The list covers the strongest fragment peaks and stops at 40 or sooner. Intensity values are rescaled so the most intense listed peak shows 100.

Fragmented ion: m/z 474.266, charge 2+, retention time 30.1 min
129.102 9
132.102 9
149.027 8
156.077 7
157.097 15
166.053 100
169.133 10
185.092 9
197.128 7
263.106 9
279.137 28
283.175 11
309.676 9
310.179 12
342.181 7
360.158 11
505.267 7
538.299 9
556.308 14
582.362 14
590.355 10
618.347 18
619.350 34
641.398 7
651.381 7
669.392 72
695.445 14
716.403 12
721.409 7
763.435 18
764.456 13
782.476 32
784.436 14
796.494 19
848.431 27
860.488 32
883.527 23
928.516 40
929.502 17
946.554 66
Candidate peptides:
#1 SPGKSVLIM[Oxidation] 99%
Modifications: oxidation on M9
Calculated monoisotopic mass: 946.5158 Da
Backbone bonds with an ion: 5 of 8
Protein's organism: Homo sapiens
Precursor neutral mass: 946.517 Da
Order taken from the database: G3-V6
Explained peaks:
129.102 9 = ?
132.102 9 = ?
149.027 8 = ?
156.077 7 = ?
157.097 15 = a2
166.053 100 = y1
169.133 10 = ?
185.092 9 = b2
197.128 7 = ?
263.106 9 = ?
279.137 28 = y2
283.175 11 = int. PGK
309.676 9 = ?
310.179 12 = ?
342.181 7 = ?
360.158 11 = ?
505.267 7 = ?
538.299 9 = b6-H2O
556.308 14 = b6
582.362 14 = int. PGKSVL
590.355 10 = ?
618.347 18 = ?
619.350 34 = ?
641.398 7 = a7
651.381 7 = b7-H2O
669.392 72 = b7
695.445 14 = ?
716.403 12 = ?
721.409 7 = ?
763.435 18 = y7
764.456 13 = ?
782.476 32 = b8
784.436 14 = ?
796.494 19 = y8-CH4SO
848.431 27 = ?
860.488 32 = y8
883.527 23 = ?
928.516 40 = ?
929.502 17 = ?
946.554 66 = ?

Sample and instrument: Material from Homo sapiens was analysed. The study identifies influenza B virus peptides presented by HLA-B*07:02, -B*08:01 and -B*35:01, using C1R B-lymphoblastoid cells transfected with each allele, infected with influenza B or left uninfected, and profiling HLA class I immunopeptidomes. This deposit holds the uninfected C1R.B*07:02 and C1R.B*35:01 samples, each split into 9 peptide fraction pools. Note that the peptides were measured with no protease digestion. Spectra from Q Exactive.